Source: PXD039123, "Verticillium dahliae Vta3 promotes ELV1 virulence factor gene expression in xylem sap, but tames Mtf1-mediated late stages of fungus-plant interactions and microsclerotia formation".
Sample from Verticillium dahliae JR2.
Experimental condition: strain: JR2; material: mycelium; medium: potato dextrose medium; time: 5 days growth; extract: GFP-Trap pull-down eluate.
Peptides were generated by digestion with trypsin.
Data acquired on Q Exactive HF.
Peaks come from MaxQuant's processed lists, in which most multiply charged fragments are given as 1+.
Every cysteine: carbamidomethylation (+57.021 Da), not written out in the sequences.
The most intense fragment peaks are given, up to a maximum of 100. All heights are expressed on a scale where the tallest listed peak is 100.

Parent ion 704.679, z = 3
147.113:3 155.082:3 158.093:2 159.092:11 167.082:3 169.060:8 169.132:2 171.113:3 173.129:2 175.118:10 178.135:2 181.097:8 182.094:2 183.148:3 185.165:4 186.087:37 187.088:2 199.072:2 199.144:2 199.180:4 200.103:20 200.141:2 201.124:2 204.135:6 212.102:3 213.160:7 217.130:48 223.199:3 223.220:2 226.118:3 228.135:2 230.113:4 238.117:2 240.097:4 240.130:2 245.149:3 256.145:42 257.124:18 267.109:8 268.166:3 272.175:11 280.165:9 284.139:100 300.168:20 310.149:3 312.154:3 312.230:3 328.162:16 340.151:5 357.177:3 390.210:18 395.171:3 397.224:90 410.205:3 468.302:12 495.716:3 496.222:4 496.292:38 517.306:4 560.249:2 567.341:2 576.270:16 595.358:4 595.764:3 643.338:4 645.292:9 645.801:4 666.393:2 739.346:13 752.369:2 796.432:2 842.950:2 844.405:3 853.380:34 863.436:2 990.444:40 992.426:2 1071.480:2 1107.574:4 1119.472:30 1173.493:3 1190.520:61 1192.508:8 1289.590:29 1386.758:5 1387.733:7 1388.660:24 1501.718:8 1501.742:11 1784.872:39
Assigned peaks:
* 175.118 = y1
* 390.210 = y4
* 576.270 = y6
* 739.346 = y7
* 853.380 = y8
* 990.444 = y9
* 495.716 = y9++
* 1119.472 = y10
* 560.249 = y10++
* 1190.520 = y11
* 595.764 = y11++
* 1289.590 = y12
* 645.292 = y12++
* 1388.660 = y13
* 1501.742 = y14
* 844.405 = y15++
* 1784.872 = y16
* 200.103 = b3
* 328.162 = b4
* 158.093 = y1-NH3
* 1173.493 = y11-NH3
* 182.094 = b3-H2O
* 310.149 = b4-H2O
* 300.168 = a4
* 257.124 = internal AGQ
* 312.230 = internal LVV
* 397.224 = internal PWL
* 496.292 = internal PWLV
* 595.358 = internal PWLVV
* 666.393 = internal PWLVVA
* 159.092 = immonium W
First choice: AAGQPWLVVAEHNYGEGSAR [confident]
Modifications: none
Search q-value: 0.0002
From protein: Aconitate hydratase, mitochondrial (BJF96_g2573, A0A2J8ELW4)
Residues: 687-706
Stretches of unproven order: A1-G3, G15-E16, G17-A19